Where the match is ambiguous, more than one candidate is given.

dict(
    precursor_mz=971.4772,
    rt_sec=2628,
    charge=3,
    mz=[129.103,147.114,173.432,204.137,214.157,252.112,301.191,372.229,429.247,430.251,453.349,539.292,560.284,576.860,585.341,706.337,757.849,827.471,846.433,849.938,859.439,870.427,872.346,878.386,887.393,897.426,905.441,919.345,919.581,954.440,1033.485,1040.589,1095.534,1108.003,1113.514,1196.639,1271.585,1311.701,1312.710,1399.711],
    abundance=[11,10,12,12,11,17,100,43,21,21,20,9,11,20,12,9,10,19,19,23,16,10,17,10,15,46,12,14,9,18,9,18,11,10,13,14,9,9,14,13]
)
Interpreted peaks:
m/z 147.11: y1 +K
m/z 204.14: y2 +G
m/z 301.19: y3 +P
m/z 372.23: y4 +A
m/z 585.34: y6 +NV
m/z 827.47: y8 +EI
m/z 1040.59: y10 +NV
m/z 1311.70: y13 +GDV
m/z 252.11: b2 +NH
m/z 1113.51: b9
m/z 1271.59: b11 +TG
m/z 1108.00: b20 2+
m/z 129.10: y1-H2O
m/z 878.39: b16-H2O 2+
m/z 1312.71: y13 13C
Proposed peptide: NHKEEM[+15.9949]SQLTGQN[+0.9840]SGDVNVEINVAPGK (70%); NHKEEM[+15.9949]SQLTGQ[+0.9840]NSGDVNVEINVAPGK (20%)
The fragments leave the site open.
From protein: Keratin, type I cytoskeletal 9 (KRT9, P35527); Location: 291-317; Species: Homo sapiens

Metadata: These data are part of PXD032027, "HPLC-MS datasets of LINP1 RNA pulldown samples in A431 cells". Taxon: Homo sapiens. Sample details: strain: A431; extract: RNA pulldown, in-gel tryptic digest. For digestion, trypsin was used. Spectra from Orbitrap Fusion, fragmentation method HCD.